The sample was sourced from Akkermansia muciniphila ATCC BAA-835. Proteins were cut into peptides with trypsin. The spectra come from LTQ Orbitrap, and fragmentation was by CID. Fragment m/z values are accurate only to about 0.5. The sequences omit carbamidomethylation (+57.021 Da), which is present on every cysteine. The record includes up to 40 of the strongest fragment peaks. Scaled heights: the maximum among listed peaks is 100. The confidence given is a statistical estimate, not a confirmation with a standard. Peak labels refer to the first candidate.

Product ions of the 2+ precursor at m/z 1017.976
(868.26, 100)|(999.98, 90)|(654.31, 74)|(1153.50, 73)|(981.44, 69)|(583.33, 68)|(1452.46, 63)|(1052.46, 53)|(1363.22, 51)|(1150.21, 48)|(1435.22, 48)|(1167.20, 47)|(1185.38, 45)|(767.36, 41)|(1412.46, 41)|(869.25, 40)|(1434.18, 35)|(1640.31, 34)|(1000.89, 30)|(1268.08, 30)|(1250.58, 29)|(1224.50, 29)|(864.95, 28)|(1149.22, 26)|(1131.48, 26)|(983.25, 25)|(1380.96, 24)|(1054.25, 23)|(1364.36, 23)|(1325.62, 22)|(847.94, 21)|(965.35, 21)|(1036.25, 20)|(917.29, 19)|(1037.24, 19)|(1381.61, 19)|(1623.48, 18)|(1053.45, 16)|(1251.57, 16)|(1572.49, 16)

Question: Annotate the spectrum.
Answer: 583.33 is y5 | 654.31 is y6 | 767.36 is y7 | 868.26 is y8 | 981.44 is y9 | 1052.46 is y10 | 1153.50 is y11 | 1224.50 is y12 | 1325.62 is y13 | 1412.46 is y14 | 1572.49 is y15 | 917.29 is y17^2 | 983.25 is b9 | 1054.25 is b10 | 1167.20 is b11 | 1381.61 is b13 | 1452.46 is b14 | 965.35 is b9-18 | 1036.25 is b10-18 | 1149.22 is b11-18 | 1250.58 is b12-18 | 1623.48 is b16-17 | 869.25 is y8 isotope | 1053.45 is y10 isotope | 1251.57 is b12-18 isotope

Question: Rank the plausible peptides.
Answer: NSFNCSTATALTLAGMGYR
ID confidence: 99%

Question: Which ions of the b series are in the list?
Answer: b9, b10, b11, b13 and b14.